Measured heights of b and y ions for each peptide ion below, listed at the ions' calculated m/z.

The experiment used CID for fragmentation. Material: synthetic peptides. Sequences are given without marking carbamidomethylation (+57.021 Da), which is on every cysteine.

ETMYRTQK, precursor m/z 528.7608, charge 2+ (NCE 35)
231.098 : 11% b2; 266.664 : 2% y4++; 275.171 : 3% y2; 341.155 : 2% b5++; 348.195 : 6% y5++
362.138 : 4% b3; 376.219 : 14% y3; 391.679 : 3% b6++; 413.716 : 43% y6++; 455.708 : 10% b7++
464.239 : 100% y7++; 532.320 : 9% y4; 681.302 : 12% b5; 695.383 : 40% y5; 782.350 : 9% b6
826.424 : 46% y6; 910.409 : 49% b7; 927.472 : 3% y7

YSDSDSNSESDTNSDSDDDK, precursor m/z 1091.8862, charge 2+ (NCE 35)
377.167 : 11% y3; 453.162 : 5% b4; 492.194 : 5% y4; 556.205 : 1% y10++; 568.189 : 16% b5
579.226 : 32% y5; 655.221 : 6% b6; 664.242 : 2% y12++; 694.253 : 32% y6; 707.758 : 6% y13++
764.780 : 6% y14++; 769.263 : 8% b7; 781.285 : 38% y7; 865.809 : 4% y16++; 895.328 : 43% y8
966.839 : 8% y18++; 985.338 : 32% b9; 996.375 : 71% y9; 1010.354 : 14% y19++; 1072.370 : 11% b10
1111.402 : 40% y10; 1187.397 : 32% b11; 1198.434 : 100% y11; 1288.445 : 12% b12; 1327.477 : 41% y12
1402.488 : 11% b13; 1414.509 : 64% y13; 1528.552 : 17% y14; 1604.547 : 18% b15; 1615.584 : 32% y15
1691.579 : 5% b16; 1730.611 : 10% y16; 1806.606 : 6% b17; 1817.643 : 10% y17; 1921.633 : 4% b18

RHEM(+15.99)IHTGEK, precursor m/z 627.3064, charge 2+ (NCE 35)
276.155 : 14% y2; 286.145 : 5% y5++; 294.167 : 32% b2; 333.177 : 14% y3; 342.168 : 6% b5++
416.205 : 9% y7++; 423.210 : 49% b3; 434.225 : 6% y4; 461.222 : 9% b7++; 480.726 : 33% y8++
489.732 : 15% b8++; 549.256 : 32% y9++; 554.254 : 100% b9++; 570.245 : 56% b4; 571.283 : 35% y5
683.329 : 28% b5; 684.367 : 14% y6; 820.388 : 8% b6; 831.403 : 48% y7; 921.436 : 7% b7
960.445 : 60% y8; 978.457 : 8% b8; 1097.504 : 5% y9; 1107.500 : 73% b9

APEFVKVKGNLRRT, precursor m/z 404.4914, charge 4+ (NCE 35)
120.066 : 1% y1; 169.097 : 3% b2; 182.455 : 1% y4+++; 216.638 : 1% y3++; 220.470 : 1% y5+++
239.477 : 1% y6+++; 273.180 : 1% y4++; 276.167 : 1% y2; 282.175 : 1% y7+++; 298.140 : 1% b3
300.516 : 1% b8+++; 315.198 : 3% y8+++; 319.524 : 1% b9+++; 336.689 : 1% b6++; 357.538 : 1% b10+++
358.712 : 13% y6++; 386.224 : 1% b7++; 395.233 : 1% b11+++; 422.759 : 3% y7++; 432.268 : 1% y3
439.942 : 21% y11+++; 445.208 : 1% b4; 447.266 : 1% b12+++; 450.271 : 1% b8++; 472.293 : 4% y8++
482.956 : 83% y12+++; 499.300 : 1% b13+++; 515.307 : 100% y13+++; 535.803 : 1% b10++; 536.341 : 3% y9++
544.277 : 1% b5; 545.352 : 1% y4; 585.875 : 2% y10++; 592.345 : 1% b11++; 659.395 : 2% y5
659.409 : 2% y11++; 670.396 : 1% b12++; 672.372 : 1% b6; 716.416 : 1% y6; 723.931 : 1% y12++
748.446 : 1% b13++; 771.440 : 1% b7; 772.457 : 1% y13++; 899.535 : 1% b8; 956.556 : 1% b9